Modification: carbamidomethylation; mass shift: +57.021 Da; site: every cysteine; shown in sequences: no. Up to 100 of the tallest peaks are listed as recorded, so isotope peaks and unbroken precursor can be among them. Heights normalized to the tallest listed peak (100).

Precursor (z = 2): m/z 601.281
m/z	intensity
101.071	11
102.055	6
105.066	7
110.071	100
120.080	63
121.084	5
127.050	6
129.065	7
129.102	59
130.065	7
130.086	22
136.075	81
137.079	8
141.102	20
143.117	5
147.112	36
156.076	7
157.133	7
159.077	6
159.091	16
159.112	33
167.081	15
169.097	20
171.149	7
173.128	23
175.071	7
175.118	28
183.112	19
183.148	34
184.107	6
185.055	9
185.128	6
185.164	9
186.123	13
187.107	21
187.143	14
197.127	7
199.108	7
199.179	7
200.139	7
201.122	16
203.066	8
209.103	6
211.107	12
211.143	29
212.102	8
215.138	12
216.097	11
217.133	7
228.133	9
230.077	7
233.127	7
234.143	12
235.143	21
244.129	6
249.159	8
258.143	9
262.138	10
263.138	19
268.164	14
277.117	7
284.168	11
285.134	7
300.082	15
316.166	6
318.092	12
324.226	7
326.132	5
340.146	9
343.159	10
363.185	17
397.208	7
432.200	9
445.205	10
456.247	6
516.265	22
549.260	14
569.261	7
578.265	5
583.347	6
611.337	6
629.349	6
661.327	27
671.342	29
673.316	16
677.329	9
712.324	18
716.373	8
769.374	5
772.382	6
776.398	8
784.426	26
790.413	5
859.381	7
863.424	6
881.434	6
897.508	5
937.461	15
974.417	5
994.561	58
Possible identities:
1. LNDFYWTDK | almost certain, 99%
Modified residues: none
Elemental formula: C57H76N12O17
Matched intensity: 28%
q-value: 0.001
From protein: Sphingolipid delta(4)-desaturase (DASC09_002200, A0AAV5QEL6)
Residues: 29-37
Measured neutral mass: 1200.547 Da
What each peak is: {"147.112": "y1", "262.138": "y2", "363.185": "y3", "549.260": "y4", "712.324": "y5", "974.417": "y7", "228.133": "b2", "343.159": "b3", "129.102": "y1-H2O", "130.086": "y1-NH3", "244.129": "y2-H2O", "211.107": "b2-NH3", "326.132": "b3-NH3", "200.139": "a2", "120.080": "imm(F)", "136.075": "imm(Y)", "159.091": "imm(W)", "121.084": "imm(F) 13C", "137.079": "imm(Y) 13C"}

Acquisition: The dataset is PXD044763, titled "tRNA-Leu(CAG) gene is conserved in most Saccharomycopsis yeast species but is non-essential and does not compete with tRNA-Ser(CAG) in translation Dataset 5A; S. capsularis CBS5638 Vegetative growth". The sample comes from Saccharomycopsis capsularis. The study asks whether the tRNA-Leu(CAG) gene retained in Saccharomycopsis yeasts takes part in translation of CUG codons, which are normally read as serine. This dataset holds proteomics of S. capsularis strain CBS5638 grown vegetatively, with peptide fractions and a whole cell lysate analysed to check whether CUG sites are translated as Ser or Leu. Sample details: strain: CBS5638; material: cells; time: 3 days (vegetative growth); medium: YPD agar. Protease used: trypsin. The data come from Q Exactive. Fragment m/z values are singly charged equivalents where a charge could be assigned, and as recorded otherwise.